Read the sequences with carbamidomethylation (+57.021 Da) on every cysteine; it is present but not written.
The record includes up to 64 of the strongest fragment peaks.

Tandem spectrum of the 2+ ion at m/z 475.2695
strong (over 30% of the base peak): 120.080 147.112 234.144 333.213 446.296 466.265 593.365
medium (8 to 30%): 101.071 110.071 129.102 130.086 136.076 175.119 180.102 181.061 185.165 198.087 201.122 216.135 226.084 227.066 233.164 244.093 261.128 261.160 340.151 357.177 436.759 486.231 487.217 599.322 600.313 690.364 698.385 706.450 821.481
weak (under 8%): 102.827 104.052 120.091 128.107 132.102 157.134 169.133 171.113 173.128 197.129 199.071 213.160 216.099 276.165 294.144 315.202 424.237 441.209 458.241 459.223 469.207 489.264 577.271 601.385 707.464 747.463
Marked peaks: 147.112 y1+ +K; 234.144 y2+ +S; 333.213 y3+ +V; 446.296 y4+ +I; 593.365 y5+ +F; 706.450 y6+ +L; 821.481 y7+ +D; 244.093 b2+ +QD; 357.177 b3+ +L; 129.102 y1-H2O+; 130.086 y1-NH3+; 216.135 y2-H2O+; 315.202 y3-H2O+; 226.084 b2-H2O+; 227.066 b2-NH3+; 340.151 b3-NH3+; 486.231 b4-H2O+; 487.217 b4-NH3+; 599.322 b5-H2O+; 698.385 b6-H2O+; 101.071 a1+; 216.099 a2+; 466.265 p-H2O++; 185.165 int(IV-CO); 213.160 int(IV); 233.164 int(LF-CO); 261.160 int(LF); 120.080 imm(F)
Proposed sequence: QDLFIVSK
Posterior probability: 99%
Lower-ranked matches: none close
Molecular formula: C44H72N10O13 | Theoretical neutral mass: 948.5280 Da | Intensity explained: 76% | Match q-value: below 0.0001 | Organism: Cricetulus griseus

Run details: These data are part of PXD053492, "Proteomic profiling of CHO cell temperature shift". Sample source (organism): Cricetulus griseus. Proteins were subjected to digestion with trypsin. Note that the data were acquired on Orbitrap Eclipse with HCD fragmentation.